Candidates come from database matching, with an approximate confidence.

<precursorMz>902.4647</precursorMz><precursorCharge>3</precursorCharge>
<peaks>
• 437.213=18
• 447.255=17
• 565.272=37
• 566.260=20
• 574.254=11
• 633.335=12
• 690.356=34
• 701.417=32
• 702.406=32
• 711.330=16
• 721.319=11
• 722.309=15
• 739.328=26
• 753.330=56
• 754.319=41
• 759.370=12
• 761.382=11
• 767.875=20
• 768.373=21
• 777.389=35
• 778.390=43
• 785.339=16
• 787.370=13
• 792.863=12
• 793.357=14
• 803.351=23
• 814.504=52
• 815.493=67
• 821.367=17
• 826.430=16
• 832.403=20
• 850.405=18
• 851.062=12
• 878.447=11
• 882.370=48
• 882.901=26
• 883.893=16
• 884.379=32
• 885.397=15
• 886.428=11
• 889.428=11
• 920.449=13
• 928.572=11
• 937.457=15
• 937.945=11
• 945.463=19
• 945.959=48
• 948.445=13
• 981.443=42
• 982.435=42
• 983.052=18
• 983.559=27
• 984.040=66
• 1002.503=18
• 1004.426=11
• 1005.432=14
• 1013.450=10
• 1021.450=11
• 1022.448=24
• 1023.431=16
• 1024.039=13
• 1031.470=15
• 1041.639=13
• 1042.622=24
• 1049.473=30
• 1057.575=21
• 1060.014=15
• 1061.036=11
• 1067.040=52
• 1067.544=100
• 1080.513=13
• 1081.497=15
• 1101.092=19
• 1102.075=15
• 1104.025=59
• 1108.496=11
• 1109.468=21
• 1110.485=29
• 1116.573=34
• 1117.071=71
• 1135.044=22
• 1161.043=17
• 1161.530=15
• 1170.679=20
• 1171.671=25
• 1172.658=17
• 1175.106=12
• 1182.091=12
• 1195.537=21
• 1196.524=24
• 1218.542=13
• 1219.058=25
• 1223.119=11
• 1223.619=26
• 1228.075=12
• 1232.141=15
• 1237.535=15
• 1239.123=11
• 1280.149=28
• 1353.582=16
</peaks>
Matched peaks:
| m/z | ion |
|---|---|
| 1117.071 | b19^2 13C |
| 815.493 | y7 |
| 984.040 | y17^2 |
| 945.959 | b16^2 |
| 1116.573 | b19^2 |
| 702.406 | y6 |
| 1280.149 | b22^2 |
| 739.328 | b6 |
| 1223.619 | b21^2 |
| 1171.671 | y10 |
| 1042.622 | y9 |
| 1057.575 | y18^2 |
| 768.373 | b13^2 13C |
| 832.403 | b14^2 |
| 767.875 | b13^2 |
| 1101.092 | y19^2 |
| 1002.503 | b17^2 |
| 711.330 | b12^2 |
| 1060.014 | b18^2 |
| 1232.141 | y21^2 |
| 937.457 | b16-17^2 |
| 759.370 | b13-17^2 |
| 889.428 | b15^2 |
| 721.319 | b6-18 |
| 928.572 | y8 |
| 1223.119 | y21-18^2 |
| 574.254 | b5-18 |
ID: LEDFSFPEN[+0.9840]KVNIENLLDLN[+0.9840]VIK (0.50); alternatively LEDFSFPENKVN[+0.9840]IENLLDLN[+0.9840]VIK (0.45)
Observed mass: 2704.372 Da

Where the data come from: The digest was prepared with trypsin. Mass spectrometer: LTQ Orbitrap Velos. Fragmentation method: CID.